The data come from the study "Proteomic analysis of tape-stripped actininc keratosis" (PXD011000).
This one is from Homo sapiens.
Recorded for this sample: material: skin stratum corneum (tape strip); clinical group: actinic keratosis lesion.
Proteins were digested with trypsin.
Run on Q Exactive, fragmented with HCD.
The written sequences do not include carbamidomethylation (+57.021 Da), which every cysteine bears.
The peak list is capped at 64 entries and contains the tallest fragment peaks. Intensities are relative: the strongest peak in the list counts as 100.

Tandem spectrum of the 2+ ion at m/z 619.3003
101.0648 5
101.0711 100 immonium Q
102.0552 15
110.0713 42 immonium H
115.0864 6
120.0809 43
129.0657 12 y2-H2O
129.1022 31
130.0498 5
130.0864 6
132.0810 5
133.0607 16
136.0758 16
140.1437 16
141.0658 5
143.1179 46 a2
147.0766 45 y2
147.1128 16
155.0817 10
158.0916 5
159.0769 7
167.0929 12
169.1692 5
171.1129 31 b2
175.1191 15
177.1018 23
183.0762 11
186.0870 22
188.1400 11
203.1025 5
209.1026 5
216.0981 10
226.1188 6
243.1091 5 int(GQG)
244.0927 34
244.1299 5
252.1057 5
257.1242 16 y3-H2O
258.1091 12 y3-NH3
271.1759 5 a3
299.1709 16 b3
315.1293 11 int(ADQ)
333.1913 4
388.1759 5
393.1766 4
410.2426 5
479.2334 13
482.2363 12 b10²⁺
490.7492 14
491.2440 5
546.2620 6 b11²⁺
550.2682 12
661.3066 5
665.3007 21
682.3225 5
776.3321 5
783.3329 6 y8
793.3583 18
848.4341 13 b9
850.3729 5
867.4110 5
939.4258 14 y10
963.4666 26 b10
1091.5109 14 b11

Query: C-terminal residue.
That is glycine (G).

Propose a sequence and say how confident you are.
LGQGVNHAADQAG (confidence 0.99)

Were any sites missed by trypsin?
Zero.

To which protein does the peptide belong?
Suprabasin (SBSN, Q6UWP8), residues 494 to 506.

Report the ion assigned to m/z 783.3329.
The peak at m/z 783.3329 belongs to y8, i.e. the last 8 residues (NHAADQAG), charge 1+.

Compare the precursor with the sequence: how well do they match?
Taking 619.2996 as the calculated m/z, the error equals +1.1 ppm.